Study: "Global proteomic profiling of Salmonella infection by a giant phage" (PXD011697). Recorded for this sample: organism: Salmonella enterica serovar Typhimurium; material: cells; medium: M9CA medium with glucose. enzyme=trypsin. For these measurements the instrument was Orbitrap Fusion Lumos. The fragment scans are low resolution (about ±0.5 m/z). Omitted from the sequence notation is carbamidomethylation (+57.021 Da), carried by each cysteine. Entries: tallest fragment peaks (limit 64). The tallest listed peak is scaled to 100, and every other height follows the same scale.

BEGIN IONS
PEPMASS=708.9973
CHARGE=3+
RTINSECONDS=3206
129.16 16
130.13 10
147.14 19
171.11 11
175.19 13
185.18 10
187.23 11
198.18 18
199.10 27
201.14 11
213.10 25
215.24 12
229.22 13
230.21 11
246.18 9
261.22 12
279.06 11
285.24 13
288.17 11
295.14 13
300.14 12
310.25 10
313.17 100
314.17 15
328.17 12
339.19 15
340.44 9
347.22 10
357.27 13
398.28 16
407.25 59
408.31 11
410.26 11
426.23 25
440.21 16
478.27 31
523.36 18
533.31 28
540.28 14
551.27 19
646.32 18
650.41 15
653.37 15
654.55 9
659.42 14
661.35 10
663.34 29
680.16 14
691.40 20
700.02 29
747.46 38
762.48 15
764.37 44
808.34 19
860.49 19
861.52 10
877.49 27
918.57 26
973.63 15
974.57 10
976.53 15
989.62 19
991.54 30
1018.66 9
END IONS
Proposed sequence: MM[Oxidation]SGQEQPDSGTITLGETVK (75%) / M[Oxidation]MSGQEQPDSGTITLGETVK (20%)
The peaks do not settle the modification site.
Annotation for the leading candidate: y1-H2O 129.16, y1 147.14, y2-NH3 229.22, y2 246.18, b2 279.06, y3 347.22, y5 533.31, b5 551.27, y6 646.32, y13++ 659.42, b6 680.16, y7 747.46, b7 808.34, y8 860.49, y8 13C 861.52, y10 1018.66